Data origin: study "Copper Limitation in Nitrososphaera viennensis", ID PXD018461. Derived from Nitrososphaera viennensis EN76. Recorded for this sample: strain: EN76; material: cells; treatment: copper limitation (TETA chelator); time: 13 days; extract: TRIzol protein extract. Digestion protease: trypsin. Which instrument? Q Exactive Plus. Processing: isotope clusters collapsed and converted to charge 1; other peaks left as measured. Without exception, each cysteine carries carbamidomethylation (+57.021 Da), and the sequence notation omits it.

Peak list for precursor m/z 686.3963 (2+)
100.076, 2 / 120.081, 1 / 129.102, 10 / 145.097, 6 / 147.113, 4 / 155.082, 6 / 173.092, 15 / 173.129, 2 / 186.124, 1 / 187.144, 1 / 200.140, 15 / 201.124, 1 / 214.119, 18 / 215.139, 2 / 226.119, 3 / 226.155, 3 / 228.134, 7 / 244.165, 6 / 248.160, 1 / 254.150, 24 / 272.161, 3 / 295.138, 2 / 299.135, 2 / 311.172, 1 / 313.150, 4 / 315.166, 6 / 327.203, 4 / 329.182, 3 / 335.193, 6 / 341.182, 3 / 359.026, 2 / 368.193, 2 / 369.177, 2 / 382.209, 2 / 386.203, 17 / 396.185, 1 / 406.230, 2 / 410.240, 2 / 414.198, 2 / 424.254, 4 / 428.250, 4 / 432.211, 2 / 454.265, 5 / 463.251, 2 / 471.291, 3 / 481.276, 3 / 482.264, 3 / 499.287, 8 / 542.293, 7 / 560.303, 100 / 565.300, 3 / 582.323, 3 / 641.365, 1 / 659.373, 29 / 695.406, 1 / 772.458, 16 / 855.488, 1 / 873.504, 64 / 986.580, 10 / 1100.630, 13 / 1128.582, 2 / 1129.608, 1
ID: VLEIVNAQVASKT, probability 70%
Observed mass: 1370.778 Da
Labelled peaks: y2 at 248.16, y3 at 335.19, y4 at 406.23